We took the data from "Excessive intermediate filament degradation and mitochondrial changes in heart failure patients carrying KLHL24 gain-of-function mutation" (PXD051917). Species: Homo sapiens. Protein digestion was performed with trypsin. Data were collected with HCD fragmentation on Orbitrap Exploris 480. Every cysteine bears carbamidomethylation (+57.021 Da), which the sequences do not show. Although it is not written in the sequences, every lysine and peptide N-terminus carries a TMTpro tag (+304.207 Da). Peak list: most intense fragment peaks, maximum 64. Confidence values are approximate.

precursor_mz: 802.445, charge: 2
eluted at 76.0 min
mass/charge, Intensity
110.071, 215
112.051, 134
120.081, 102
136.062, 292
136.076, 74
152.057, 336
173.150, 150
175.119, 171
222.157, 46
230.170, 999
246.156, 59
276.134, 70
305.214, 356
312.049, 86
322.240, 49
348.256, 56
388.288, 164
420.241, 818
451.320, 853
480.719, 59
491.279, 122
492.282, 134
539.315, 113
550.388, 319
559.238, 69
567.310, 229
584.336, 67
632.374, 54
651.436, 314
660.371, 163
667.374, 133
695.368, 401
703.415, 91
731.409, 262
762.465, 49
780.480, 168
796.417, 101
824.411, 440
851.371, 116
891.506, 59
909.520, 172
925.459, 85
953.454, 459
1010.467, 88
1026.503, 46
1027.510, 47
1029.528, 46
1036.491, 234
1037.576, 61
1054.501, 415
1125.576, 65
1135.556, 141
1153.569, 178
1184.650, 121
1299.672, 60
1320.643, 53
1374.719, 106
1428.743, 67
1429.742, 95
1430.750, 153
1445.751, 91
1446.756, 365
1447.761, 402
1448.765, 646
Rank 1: DFQEETVK
ID confidence: confident
PTMs: only the fixed ones
Species: Homo sapiens
Residues the ladder does not order: none
Assigned peaks:
y1 451.320
y2 550.388
y3 651.436
y4 780.480
y5 909.520
y6 1037.576
y7 1184.650
b1 420.241
b2 567.310
b3 695.368
b4 824.411
b5 953.454
b6 1054.501
b7 1153.569
y4-H2O 762.465
y5-H2O 891.506
b6-H2O 1036.491
b7-H2O 1135.556
a2 539.315
a3 667.374
a4 796.417
a5 925.459
a6 1026.503
a7 1125.576
int(FQ) 276.134
F immonium 120.081
tag ion 305.214
a6 isotope 1027.510